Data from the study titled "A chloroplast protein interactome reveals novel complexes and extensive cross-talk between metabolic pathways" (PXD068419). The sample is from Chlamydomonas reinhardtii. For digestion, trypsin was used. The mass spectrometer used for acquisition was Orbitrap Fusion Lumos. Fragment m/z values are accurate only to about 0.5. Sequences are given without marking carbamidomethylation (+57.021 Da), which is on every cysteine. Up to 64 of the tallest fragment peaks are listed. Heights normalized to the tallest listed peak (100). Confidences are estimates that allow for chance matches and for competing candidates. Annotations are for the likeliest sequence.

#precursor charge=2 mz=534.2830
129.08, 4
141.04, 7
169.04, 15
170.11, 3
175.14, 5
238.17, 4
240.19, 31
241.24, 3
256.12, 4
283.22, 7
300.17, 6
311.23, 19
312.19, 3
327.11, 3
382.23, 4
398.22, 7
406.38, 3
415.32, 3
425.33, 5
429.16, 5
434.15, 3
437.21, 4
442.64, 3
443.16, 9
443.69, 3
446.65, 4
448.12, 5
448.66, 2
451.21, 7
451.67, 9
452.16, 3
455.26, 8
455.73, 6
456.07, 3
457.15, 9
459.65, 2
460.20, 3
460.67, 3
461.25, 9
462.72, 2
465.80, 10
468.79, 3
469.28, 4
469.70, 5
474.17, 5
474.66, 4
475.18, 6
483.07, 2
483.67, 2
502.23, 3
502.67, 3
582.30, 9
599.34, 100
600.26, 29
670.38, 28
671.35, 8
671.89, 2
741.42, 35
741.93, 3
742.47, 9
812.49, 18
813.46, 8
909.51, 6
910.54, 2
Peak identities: 175.14 (y1 +R); 502.23 (y6); 599.34 (y7 +P); 670.38 (y8 +A); 741.42 (y9 +A); 812.49 (y10 +A); 909.51 (y11 +P); 256.12 (b3 +ASP); 327.11 (b4 +A); 398.22 (b5 +A); 469.28 (b6 +A); 582.30 (y7-NH3); 141.04 (b2-H2O); 238.17 (b3-H2O); 451.21 (b6-H2O); 600.26 (y7 isotope); 671.35 (y8 isotope); 813.46 (y10 isotope); 910.54 (y11 isotope)
Assignment: ASPAAAPGGAAAR
Estimated confidence: almost certain, 99%
PTMs: none; Chemical formula: C44H74N16O15; Calculated mass: 1066.5520 Da; Mass error: -0.5 ppm; Source protein: RAP domain-containing protein (CHLRE_09g389541v5, A0A2K3DE07); Taxon: Chlamydomonas reinhardtii; Order not shown by the fragments: A1-S2, G8-A12